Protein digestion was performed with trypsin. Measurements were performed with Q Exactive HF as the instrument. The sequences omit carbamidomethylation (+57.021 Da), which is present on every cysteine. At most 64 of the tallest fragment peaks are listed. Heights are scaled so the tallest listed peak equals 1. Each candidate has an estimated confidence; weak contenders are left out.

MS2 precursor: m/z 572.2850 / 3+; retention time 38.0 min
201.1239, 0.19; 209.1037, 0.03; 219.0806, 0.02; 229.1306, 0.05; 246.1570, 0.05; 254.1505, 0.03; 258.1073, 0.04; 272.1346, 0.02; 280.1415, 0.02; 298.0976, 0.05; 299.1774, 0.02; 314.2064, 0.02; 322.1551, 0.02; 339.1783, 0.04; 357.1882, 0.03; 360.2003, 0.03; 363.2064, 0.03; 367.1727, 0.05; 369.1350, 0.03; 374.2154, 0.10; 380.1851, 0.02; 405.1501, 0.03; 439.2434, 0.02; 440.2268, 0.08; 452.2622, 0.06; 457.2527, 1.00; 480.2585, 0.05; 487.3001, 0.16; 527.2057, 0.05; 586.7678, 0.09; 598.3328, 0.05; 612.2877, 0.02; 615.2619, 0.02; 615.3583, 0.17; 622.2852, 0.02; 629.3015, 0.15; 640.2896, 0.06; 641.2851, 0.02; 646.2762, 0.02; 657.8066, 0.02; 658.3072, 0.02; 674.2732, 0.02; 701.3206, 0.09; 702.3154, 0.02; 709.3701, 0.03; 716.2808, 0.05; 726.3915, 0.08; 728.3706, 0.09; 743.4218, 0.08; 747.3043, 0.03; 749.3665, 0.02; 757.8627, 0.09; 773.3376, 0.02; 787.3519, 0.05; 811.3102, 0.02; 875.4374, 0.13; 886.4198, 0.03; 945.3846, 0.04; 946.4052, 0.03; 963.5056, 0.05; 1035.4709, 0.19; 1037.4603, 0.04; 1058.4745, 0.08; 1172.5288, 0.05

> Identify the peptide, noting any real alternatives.
SILSAAHCFVGDPANR, probability 99%

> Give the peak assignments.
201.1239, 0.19 b2; 209.1037, 0.03 int AH; 219.0806, 0.02 ?; 229.1306, 0.05 y4^2; 246.1570, 0.05 ?; 254.1505, 0.03 ?; 258.1073, 0.04 ?; 272.1346, 0.02 y2-NH3; 280.1415, 0.02 int AAH; 298.0976, 0.05 int HC; 299.1774, 0.02 ?; 314.2064, 0.02 b3; 322.1551, 0.02 ?; 339.1783, 0.04 ?; 357.1882, 0.03 ?; 360.2003, 0.03 y3; 363.2064, 0.03 ?; 367.1727, 0.05 int SAAH; 369.1350, 0.03 int AHC; 374.2154, 0.10 ?; 380.1851, 0.02 ?; 405.1501, 0.03 ?; 439.2434, 0.02 y4-H2O; 440.2268, 0.08 y4-NH3; 452.2622, 0.06 ?; 457.2527, 1.00 y4; 480.2585, 0.05 ?; 487.3001, 0.16 ?; 527.2057, 0.05 ?; 586.7678, 0.09 y10^2; 598.3328, 0.05 ?; 612.2877, 0.02 ?; 615.2619, 0.02 ?; 615.3583, 0.17 ?; 622.2852, 0.02 y11^2; 629.3015, 0.15 y6; 640.2896, 0.06 ?; 641.2851, 0.02 ?; 646.2762, 0.02 ?; 657.8066, 0.02 y12^2; 658.3072, 0.02 y12^2 isotope; 674.2732, 0.02 ?; 701.3206, 0.09 y13^2; 702.3154, 0.02 ?; 709.3701, 0.03 ?; 716.2808, 0.05 ?; 726.3915, 0.08 ?; 728.3706, 0.09 y7; 743.4218, 0.08 ?; 747.3043, 0.03 ?; 749.3665, 0.02 ?; 757.8627, 0.09 y14^2; 773.3376, 0.02 ?; 787.3519, 0.05 ?; 811.3102, 0.02 ?; 875.4374, 0.13 y8; 886.4198, 0.03 ?; 945.3846, 0.04 ?; 946.4052, 0.03 ?; 963.5056, 0.05 ?; 1035.4709, 0.19 y9; 1037.4603, 0.04 ?; 1058.4745, 0.08 ?; 1172.5288, 0.05 y10

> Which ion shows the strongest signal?
Peak at m/z 457.2527, assigned y4: the last 4 residues (PANR), charge 1+.

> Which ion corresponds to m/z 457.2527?
The identity of the m/z 457.2527 peak is y4: the last 4 residues (PANR), charge 1+.

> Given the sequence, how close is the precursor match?
By calculation the m/z is 572.2825, which means an error of +4.4 ppm.